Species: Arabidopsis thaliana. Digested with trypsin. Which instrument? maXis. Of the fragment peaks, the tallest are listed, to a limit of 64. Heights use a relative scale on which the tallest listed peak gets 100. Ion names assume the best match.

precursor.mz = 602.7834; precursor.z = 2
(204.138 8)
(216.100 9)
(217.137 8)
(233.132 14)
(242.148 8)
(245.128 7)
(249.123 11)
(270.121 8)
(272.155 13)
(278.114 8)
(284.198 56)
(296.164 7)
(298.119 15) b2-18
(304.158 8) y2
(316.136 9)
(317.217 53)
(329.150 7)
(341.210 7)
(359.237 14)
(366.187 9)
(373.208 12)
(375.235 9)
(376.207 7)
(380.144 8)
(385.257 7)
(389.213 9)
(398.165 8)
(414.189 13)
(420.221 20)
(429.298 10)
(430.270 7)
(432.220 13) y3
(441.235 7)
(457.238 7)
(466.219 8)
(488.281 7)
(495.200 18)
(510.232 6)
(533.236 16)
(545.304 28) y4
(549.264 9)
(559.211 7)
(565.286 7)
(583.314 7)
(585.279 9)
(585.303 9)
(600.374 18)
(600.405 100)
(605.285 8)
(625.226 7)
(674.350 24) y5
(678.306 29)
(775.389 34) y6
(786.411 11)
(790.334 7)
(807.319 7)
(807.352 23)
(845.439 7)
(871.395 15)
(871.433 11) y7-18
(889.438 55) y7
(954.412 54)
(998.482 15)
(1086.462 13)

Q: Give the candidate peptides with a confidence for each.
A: EWNTELQER
Confidence: 99%

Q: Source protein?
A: Nuclear pore complex protein NUP62 (NUP62, Q8L7F7), residues 549 to 557; number of other genes with the same peptide: 3.

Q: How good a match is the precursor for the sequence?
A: Theoretical m/z 602.7833; mass error +0.2 ppm.

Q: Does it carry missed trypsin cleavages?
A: None present.

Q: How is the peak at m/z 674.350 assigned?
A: You are looking at y5 at m/z 674.350, which corresponds to the last 5 residues (ELQER), charge 1+.